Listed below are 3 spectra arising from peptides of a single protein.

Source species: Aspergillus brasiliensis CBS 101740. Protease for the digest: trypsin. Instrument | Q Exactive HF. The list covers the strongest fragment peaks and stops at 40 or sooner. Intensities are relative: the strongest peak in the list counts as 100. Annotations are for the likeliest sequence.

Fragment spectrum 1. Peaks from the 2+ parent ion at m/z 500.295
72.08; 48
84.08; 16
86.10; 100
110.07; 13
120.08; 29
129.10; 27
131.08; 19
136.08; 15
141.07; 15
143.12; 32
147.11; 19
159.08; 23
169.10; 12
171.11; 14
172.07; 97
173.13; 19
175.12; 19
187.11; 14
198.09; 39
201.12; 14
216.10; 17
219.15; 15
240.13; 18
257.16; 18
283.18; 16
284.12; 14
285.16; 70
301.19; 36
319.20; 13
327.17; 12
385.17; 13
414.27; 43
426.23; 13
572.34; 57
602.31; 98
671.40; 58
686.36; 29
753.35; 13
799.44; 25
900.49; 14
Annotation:
y1 +K: 147.11
y4 +PAV: 414.27
y6 +AS: 572.34
y7 +V: 671.40
b2 +GT: 159.08
b3 +G: 216.10
y1-H2O: 129.10
b2-H2O: 141.07
b3-H2O: 198.09
a2: 131.08
internal ASPA: 327.17
imm(V): 72.08
imm(K-NH3): 84.08
imm(L/I): 86.10
Sequences that fit:
* GTGLVASPAVK (0.99)

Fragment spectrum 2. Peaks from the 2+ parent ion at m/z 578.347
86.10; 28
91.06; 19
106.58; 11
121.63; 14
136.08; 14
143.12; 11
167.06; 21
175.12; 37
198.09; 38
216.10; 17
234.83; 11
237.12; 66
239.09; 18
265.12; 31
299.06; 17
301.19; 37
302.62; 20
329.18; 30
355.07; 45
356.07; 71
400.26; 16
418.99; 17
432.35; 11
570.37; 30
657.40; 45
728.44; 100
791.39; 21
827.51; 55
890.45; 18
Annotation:
y1 +R: 175.12
y5: 570.37
y6 +S: 657.40
y7 +A: 728.44
y8 +V: 827.51
b3 +GTG: 216.10
b4 +L: 329.18
b3-H2O: 198.09
a4: 301.19
imm(L/I): 86.10
Sequences that fit:
* GTGLVASPAVKR (0.99)

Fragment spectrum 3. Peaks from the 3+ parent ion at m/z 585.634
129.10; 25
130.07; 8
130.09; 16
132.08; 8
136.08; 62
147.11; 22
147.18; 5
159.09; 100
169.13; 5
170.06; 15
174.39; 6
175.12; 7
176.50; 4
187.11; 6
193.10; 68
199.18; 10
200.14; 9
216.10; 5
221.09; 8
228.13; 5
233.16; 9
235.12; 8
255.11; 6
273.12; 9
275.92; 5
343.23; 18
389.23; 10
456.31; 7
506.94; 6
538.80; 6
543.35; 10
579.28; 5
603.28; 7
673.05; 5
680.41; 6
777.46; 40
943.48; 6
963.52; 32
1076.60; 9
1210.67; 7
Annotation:
y1 +K: 147.11
y3 +PV: 343.23
y4 +L: 456.31
y5 +S: 543.35
y6 +H: 680.41
y7 +P: 777.46
y7++: 389.23
y9 +GE: 963.52
y10 +L: 1076.60
y10++: 538.80
b2 +GY: 221.09
y1-H2O: 129.10
y1-NH3: 130.09
a2: 193.10
internal NL-CO: 200.14
internal TN: 216.10
internal NL: 228.13
internal PH: 235.12
internal GTN-H2O: 255.11
internal GTN: 273.12
imm(Y): 136.08
imm(W): 159.09
Sequences that fit:
* GYWGTNLGEPHSLPVK (0.99)

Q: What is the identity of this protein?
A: Small ribosomal subunit protein uS5 (ASPBRDRAFT_137768, A0A1L9U4B5).

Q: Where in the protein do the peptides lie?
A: GYWGTNLGEPHSLPVK (148-163), GTGLVASPAVK (181-191), GTGLVASPAVKR (181-192).

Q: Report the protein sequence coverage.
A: The covered part amounts to 28 of 259 residues (11%).